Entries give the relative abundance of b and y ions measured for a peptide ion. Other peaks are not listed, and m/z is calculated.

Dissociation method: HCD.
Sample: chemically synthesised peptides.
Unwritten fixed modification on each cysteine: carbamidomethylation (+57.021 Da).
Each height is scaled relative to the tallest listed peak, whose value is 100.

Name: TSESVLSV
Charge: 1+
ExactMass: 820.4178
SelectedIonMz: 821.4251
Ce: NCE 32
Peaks
189.087  81 b2
205.118  39 y2
318.130  56 b3
318.202  33 y3
405.162  100 b4
504.230  69 b5
617.314  22 b6

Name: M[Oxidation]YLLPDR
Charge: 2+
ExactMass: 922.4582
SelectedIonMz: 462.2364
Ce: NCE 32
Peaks
175.119  55 y1
290.146  3 y2
311.106  37 b2
387.199  90 y3
424.190  34 b3
500.283  79 y4
537.274  57 b4
613.367  100 y5
776.430  22 y6

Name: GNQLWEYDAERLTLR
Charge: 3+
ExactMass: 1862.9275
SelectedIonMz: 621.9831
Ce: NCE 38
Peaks
172.072  25 b2
175.119  43 y1
288.203  5 y2
300.130  25 b3
329.722  11 y5++
389.251  6 y3
413.214  3 b4
429.761  56 y7++
487.275  9 y8++
502.335  9 y4
568.807  40 y9++
633.328  40 y10++
658.436  2 y5
726.367  100 y11++
782.910  32 y12++
846.939  4 y13++
858.516  3 y7

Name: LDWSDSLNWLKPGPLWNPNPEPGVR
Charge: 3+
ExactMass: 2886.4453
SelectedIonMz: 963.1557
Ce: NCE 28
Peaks
175.119  5 y1
229.118  8 b2
327.682  3 y6++
415.198  8 b3
428.262  39 y4
433.230  18 y8++
490.251  3 y9++
502.230  7 b4
557.304  1 y5
617.257  6 b5
654.357  49 y6
688.359  5 y12++
704.289  8 b6
716.870  1 y13++
756.878  3 b13++
765.397  51 y14++
768.400  8 y7
817.373  5 b7
829.444  41 y15++
865.453  100 y8
885.986  14 y16++
931.416  6 b8
979.026  16 y17++
979.496  42 y9
1012.007  1 b17++
1036.047  18 y18++
1092.589  11 y19++
1117.495  9 b9
1136.105  13 y20++
1165.575  11 y10
1193.619  11 y21++
1230.579  5 b10
1237.135  15 y22++
1330.174  3 y23++
1358.674  1 b11
1375.712  3 y12
1387.688  2 y24++
1432.733  2 y13
1512.748  3 b13
1529.786  31 y14
1609.801  1 b14
1657.881  2 y15

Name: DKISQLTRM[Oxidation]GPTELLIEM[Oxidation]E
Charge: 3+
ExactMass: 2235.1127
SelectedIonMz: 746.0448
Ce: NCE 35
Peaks
148.060  80 y1
244.129  44 b2
295.096  100 y2
343.198  3 b6++
357.213  37 b3
424.138  20 y3
444.245  5 b4
537.222  5 y4
572.304  8 b5
573.800  7 b10++
622.327  4 b11++
672.851  19 b12++
685.388  9 b6
737.372  99 b13++
786.436  7 b7
793.914  94 b14++
850.456  53 b15++
906.998  13 b16++
971.519  8 b17++

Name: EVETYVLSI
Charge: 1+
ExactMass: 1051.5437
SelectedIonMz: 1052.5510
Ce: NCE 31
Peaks
132.102  2 y1
219.134  20 y2
229.118  63 b2
332.218  11 y3
358.161  52 b3
431.286  4 y4
459.209  70 b4
622.272  100 b5
721.340  50 b6
834.424  7 b7
921.456  2 b8